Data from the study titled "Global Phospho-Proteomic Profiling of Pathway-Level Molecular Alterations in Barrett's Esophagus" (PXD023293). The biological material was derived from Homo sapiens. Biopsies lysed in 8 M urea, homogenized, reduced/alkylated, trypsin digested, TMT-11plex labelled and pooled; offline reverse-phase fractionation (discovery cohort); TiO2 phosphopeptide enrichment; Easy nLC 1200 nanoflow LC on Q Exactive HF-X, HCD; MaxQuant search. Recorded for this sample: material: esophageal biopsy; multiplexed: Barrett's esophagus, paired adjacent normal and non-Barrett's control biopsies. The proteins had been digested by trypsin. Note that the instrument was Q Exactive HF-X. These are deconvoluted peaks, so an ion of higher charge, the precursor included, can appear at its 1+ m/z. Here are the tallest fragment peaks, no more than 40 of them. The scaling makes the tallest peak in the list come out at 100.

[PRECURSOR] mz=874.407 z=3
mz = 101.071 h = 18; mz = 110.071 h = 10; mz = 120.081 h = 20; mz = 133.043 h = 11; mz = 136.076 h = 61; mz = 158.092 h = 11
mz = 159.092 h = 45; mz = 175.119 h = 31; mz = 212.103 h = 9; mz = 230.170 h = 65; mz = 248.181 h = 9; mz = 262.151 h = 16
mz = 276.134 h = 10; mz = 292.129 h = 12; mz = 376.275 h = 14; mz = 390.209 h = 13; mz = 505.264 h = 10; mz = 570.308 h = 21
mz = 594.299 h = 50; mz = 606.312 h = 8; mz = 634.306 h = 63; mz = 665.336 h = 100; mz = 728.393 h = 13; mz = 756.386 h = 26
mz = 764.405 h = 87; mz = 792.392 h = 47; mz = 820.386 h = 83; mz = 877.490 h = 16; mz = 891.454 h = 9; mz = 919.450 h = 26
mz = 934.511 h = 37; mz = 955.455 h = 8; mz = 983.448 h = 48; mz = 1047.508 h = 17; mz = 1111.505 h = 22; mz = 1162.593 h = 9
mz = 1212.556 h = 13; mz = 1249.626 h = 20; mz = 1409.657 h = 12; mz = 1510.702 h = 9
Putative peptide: (tmt)-AGM(ox)EWYQTC(cam)SNNGLVAGFQSR
Conf.: 99%
Modifications: a TMT 6/10/11-plex tag on the N-terminus, oxidation on M3 and carbamidomethylation on C9
Share of listed intensity explained: 94%
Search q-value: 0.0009
Protein match: Dermatopontin (DPT, Q07507)
Protein positions: 98-118
Organism: Homo sapiens
Measured neutral mass: 2620.199 Da
Residues whose order the peaks leave open: A1-M3, G17-F18
Fragment ions:
mz = 101.071 h = 18 label = immonium Q; mz = 110.071 h = 10 label = n/a; mz = 120.081 h = 20 label = immonium F; mz = 133.043 h = 11 label = immonium C(cam); mz = 136.076 h = 61 label = immonium Y; mz = 158.092 h = 11 label = y1-NH3
mz = 159.092 h = 45 label = immonium W; mz = 175.119 h = 31 label = y1; mz = 212.103 h = 9 label = n/a; mz = 230.170 h = 65 label = cleaved tag; mz = 248.181 h = 9 label = n/a; mz = 262.151 h = 16 label = y2
mz = 276.134 h = 10 label = int FQ; mz = 292.129 h = 12 label = int YQ; mz = 376.275 h = 14 label = n/a; mz = 390.209 h = 13 label = y3; mz = 505.264 h = 10 label = b3; mz = 570.308 h = 21 label = b4-CH4SO
mz = 594.299 h = 50 label = y5; mz = 606.312 h = 8 label = a4; mz = 634.306 h = 63 label = b4; mz = 665.336 h = 100 label = y6; mz = 728.393 h = 13 label = n/a; mz = 756.386 h = 26 label = b5-CH4SO
mz = 764.405 h = 87 label = y7; mz = 792.392 h = 47 label = a5; mz = 820.386 h = 83 label = b5; mz = 877.490 h = 16 label = y8; mz = 891.454 h = 9 label = n/a; mz = 919.450 h = 26 label = b6-CH4SO
mz = 934.511 h = 37 label = y9; mz = 955.455 h = 8 label = a6; mz = 983.448 h = 48 label = b6; mz = 1047.508 h = 17 label = b7-CH4SO; mz = 1111.505 h = 22 label = b7; mz = 1162.593 h = 9 label = y11
mz = 1212.556 h = 13 label = b8; mz = 1249.626 h = 20 label = y12; mz = 1409.657 h = 12 label = y13; mz = 1510.702 h = 9 label = y14